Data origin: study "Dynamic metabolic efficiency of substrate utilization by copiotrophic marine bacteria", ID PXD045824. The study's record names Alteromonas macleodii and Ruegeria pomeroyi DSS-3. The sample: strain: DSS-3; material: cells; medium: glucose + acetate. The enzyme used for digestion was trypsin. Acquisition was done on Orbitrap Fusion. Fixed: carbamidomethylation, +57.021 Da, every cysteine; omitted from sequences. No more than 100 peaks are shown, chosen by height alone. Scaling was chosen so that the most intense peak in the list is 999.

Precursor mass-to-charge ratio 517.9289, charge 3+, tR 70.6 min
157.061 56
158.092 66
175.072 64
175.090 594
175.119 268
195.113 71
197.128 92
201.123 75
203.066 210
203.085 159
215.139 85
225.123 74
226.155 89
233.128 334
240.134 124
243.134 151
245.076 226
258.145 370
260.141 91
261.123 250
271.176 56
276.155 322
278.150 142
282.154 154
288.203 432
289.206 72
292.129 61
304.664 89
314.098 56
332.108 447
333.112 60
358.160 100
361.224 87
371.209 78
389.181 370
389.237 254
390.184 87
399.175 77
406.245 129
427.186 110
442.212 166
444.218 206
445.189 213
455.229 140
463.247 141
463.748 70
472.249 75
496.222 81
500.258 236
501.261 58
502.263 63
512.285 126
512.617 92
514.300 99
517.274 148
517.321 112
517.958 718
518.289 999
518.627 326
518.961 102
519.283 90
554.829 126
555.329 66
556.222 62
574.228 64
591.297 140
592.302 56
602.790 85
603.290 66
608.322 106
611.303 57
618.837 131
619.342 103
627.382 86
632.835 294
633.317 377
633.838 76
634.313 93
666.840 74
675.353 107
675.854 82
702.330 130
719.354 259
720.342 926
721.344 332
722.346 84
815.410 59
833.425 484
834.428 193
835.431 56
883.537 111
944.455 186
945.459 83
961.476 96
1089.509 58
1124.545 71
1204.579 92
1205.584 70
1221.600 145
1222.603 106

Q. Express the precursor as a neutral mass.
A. The calculation (m/z − 1.00728) × 3 returns 1550.765 Da.

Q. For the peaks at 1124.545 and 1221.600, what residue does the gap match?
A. The observed gap, 97.055, agrees with the residue mass of proline (P), 97.053.

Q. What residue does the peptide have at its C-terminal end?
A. That is lysine (K).

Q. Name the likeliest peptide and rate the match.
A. AMKPYQLSDELEK
Reliability: confident, 99%
Alternatives: nothing close

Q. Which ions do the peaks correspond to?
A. {"276.155": "y2", "389.237": "y3", "720.342": "y6", "833.425": "y7", "961.476": "y8", "1124.545": "y9", "1221.600": "y10", "611.303": "y10^2", "675.353": "y11^2", "203.085": "b2", "591.297": "b5", "719.354": "b6", "258.145": "y2-18", "944.455": "y8-17", "1204.579": "y10-17", "602.790": "y10-17^2", "666.840": "y11-17^2", "702.330": "b6-17", "815.410": "b7-17", "175.090": "a2", "314.098": "SDE-18 internal", "332.108": "SDE internal", "358.160": "DEL internal", "389.181": "PYQ internal", "445.189": "LSDE internal", "502.263": "PYQL internal", "517.274": "KPYQ internal", "333.112": "SDE internal M+1", "390.184": "PYQ internal M+1", "592.302": "b5 M+1", "603.290": "y10-17^2 M+1", "675.854": "y11^2 M+1", "721.344": "y6 M+1", "722.346": "y6 M+2", "834.428": "y7 M+1", "835.431": "y7 M+2", "945.459": "y8-17 M+1", "1205.584": "y10-17 M+1", "1222.603": "y10 M+1"}

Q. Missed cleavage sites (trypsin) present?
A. No site was missed.

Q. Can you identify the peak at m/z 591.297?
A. m/z: 591.297 | Ion: b5 | Description: the first 5 residues (AMKPY), charge 1+

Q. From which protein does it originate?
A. Oligoendopeptidase F (pepF, Q5LTK1, Ruegeria pomeroyi), residues 159 to 171.

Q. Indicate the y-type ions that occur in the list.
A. y2, y3, y6, y7, y8, y9, y10 and y11.